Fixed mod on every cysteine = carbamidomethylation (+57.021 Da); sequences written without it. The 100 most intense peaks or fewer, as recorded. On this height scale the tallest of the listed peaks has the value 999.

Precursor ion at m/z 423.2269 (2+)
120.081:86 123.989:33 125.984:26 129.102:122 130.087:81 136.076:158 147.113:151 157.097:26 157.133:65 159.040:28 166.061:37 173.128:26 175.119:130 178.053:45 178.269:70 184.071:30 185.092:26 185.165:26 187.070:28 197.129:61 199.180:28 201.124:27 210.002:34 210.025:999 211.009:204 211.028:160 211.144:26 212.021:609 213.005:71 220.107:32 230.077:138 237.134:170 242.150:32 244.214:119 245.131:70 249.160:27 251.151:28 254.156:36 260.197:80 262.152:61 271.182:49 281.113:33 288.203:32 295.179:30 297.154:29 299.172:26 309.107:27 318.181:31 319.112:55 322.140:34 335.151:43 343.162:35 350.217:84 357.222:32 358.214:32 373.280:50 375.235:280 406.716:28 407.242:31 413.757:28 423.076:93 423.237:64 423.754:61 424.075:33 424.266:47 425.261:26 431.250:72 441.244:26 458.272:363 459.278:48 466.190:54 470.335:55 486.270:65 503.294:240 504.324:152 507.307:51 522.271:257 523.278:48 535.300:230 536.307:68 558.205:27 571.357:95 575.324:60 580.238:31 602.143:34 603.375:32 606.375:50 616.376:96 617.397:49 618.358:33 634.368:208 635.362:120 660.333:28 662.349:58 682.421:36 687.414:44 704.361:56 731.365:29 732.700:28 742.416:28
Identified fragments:
ion	m/z
y3	375.235
y4	503.294
b2	230.077
y1	175.119
y5	616.376
y4-17	486.270
y2	262.152
y6	687.414
b3	343.162
y3-18	357.222
b1	159.040
Peptide: (+43.01)-DALQISR (confidence 85%) or something else (confidence 15%)
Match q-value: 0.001
Precursor neutral mass: 844.439 Da
Order not shown by the fragments: none

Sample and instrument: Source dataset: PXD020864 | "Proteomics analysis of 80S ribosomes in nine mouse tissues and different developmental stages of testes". This sample is of Mus musculus origin. The sample: material: kidney; time: adult; extract: 80S ribosome (monosome) proteins. The protease used was trypsin. These are HCD spectra acquired on Orbitrap Fusion Lumos.